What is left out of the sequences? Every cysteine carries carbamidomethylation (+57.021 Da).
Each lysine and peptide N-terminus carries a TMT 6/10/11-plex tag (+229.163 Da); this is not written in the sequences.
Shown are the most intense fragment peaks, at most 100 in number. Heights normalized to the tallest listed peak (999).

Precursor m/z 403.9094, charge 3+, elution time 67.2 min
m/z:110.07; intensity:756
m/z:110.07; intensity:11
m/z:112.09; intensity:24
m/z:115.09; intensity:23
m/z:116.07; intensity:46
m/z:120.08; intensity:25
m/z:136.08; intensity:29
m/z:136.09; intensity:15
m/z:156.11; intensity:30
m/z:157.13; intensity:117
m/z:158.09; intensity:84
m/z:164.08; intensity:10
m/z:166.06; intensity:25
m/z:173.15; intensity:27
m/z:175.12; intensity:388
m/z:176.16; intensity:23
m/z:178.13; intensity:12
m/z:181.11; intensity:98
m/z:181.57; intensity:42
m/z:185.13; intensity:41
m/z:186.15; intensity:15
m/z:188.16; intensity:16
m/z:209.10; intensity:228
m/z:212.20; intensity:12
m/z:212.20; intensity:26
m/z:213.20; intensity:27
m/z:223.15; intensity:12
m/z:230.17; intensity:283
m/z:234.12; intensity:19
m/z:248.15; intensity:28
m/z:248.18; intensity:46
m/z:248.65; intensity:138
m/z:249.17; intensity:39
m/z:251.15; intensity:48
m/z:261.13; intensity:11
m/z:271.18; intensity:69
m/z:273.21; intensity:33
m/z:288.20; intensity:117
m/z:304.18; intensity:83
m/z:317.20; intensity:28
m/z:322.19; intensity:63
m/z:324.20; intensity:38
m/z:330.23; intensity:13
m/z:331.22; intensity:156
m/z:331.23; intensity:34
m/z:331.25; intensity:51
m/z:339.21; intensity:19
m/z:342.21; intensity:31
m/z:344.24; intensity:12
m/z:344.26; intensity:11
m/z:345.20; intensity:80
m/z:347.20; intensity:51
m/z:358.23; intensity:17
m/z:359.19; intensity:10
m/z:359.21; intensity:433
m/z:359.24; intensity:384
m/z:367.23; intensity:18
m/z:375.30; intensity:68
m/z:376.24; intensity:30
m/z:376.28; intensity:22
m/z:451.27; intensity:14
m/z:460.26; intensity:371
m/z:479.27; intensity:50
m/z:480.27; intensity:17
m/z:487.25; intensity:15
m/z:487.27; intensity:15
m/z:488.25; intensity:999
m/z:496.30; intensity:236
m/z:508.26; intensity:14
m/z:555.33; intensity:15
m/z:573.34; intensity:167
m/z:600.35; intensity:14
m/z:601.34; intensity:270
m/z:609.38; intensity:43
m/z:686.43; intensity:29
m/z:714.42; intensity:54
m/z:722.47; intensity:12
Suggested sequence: EELLHALR [firm, 99%]
Modified residues: only the fixed ones | Elemental formula: C51[13C]4H93N14[15N]O15 | Precursor mass error: -1.4 ppm | Matched intensity: 82% | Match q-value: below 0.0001 | Protein match: Exonuclease 3'-5' domain-containing protein 2 (Exd2, Q8VEG4) | Organism: Mus musculus | Precursor neutral mass: 1208.706 Da
Fragment matches: 110.07: imm(H) | 112.09: imm(R-NH3) | 157.13: internal AL-CO | 158.09: y1-NH3 | 175.12: y1 | 181.11: internal HA-CO | 185.13: internal AL | 209.10: internal HA | 223.15: internal LH-CO | 230.17: cleaved tag | 248.65: y4^2 | 251.15: internal LH | 271.18: y2-NH3 | 288.20: y2 | 322.19: internal LHA | 331.22: a1 | 342.21: y3-NH3 | 359.21: b1 | 359.24: y3 | 460.26: a2 | 479.27: y4-NH3 | 488.25: b2 | 496.30: y4 | 573.34: a3 | 601.34: b3 | 609.38: y5 | 686.43: a4 | 714.42: b4 | 722.47: y6

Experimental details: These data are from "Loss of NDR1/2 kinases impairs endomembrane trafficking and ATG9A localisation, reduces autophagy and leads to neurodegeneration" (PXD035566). The sample was obtained from Mus musculus. The sample: strain: C57BL/6J background; material: hippocampus; time: postnatal day 20; extract: total proteome (phospho-enrichment flow-through), high-pH reversed-phase fraction; tmt mix: 5 control and 5 Ndr1/2 double knockout hippocampi; fraction: high-pH fraction 4. Digested with trypsin. Fragmentation by HCD; spectra measured on Orbitrap Eclipse.